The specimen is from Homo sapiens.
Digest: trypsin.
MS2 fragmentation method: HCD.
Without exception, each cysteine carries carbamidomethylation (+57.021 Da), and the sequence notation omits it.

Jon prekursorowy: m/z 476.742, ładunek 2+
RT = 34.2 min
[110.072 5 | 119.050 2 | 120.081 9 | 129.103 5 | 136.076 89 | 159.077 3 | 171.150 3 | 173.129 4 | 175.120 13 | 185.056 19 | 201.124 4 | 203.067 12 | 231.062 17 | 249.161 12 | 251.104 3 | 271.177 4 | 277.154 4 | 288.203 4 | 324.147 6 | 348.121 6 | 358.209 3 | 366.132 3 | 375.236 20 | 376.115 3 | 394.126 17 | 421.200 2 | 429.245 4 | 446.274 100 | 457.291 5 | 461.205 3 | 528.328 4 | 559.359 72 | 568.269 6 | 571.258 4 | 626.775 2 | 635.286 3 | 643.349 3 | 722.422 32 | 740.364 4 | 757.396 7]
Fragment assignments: 175.12 -> y1 +R; 288.20 -> y2 +L; 375.24 -> y3 +S; 446.27 -> y4 +A; 559.36 -> y5 +L; 722.42 -> y6 +Y; 231.06 -> b2 +DD; 394.13 -> b3 +Y; 271.18 -> y2-17; 358.21 -> y3-17; 429.25 -> y4-17; 376.12 -> b3-18; 203.07 -> a2; 366.13 -> a3; 159.08 -> internal AS; 173.13 -> internal SL-28; 201.12 -> internal SL; 249.16 -> internal YL-28; 277.15 -> internal YL; 136.08 -> imm Y
Shortlist: {"DDYLASLR": "99%"}
Modifications: none | Monoisotopic mass: 951.4662 Da | Protein's organism: Homo sapiens | Neutral mass: 951.469 Da | Residues the ladder does not order: none